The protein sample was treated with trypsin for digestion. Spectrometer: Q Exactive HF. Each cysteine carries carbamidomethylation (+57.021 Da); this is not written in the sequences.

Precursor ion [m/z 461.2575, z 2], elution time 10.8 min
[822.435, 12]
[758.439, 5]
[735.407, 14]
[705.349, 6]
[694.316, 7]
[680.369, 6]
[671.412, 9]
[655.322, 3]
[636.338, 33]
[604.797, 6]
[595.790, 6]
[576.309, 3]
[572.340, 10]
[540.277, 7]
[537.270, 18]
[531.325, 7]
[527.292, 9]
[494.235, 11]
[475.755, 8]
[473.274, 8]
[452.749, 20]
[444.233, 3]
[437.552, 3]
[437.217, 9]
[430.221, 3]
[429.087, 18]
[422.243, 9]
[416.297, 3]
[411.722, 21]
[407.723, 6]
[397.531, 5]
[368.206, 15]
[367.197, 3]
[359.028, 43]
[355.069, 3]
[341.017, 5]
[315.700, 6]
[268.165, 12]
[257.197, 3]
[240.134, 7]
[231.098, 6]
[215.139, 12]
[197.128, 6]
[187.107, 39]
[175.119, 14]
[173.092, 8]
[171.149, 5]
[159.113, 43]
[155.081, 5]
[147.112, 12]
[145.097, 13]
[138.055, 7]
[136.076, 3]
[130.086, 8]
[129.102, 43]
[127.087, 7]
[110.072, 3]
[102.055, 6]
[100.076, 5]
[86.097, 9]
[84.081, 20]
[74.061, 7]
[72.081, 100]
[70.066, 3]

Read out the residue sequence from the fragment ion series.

The neutral mass is 920.500 Da for the 2+ precursor at m/z 461.2575.

From a start of water plus a proton (19.018), the y ions read from the C-terminal end:
y1 147.112: +128.094 = K
y3 422.243: +275.131 = a gap consistent with F + Q, or K + M(+15.99)
y4 537.270: +115.027 = D
y5 636.338: +99.068 = V
y6 735.407: +99.069 = V
y7 822.435: +87.028 = S
What remains between the final y ion and the whole peptide (MH+)? 99.07 = V

Result: VSVVD[275.131]K, incomplete where a mass is shown.

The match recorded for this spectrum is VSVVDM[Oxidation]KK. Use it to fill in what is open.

- M[Oxidation]K: calculated 275.130, observed 275.131
The peptide's calculated mass is 920.500 Da.

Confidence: 99%
Peak labels:
* 72.08 = imm(V)
* 84.08 = imm(K-NH3)
* 129.10 = y(1)-H2O
* 130.09 = y(1)-NH3
* 147.11 = y(1)
* 159.11 = a(2)
* 187.11 = b(2)
* 257.20 = y(2)-H2O
* 268.17 = b(3)-H2O
* 368.21 = y(6)++
* 411.72 = y(7)++
* 422.24 = y(3)
* 473.27 = y(4)-CH4SO
* 537.27 = y(4)
* 572.34 = y(5)-CH4SO
* 636.34 = y(5)
* 671.41 = y(6)-CH4SO
* 735.41 = y(6)
* 758.44 = y(7)-CH4SO
* 822.44 = y(7)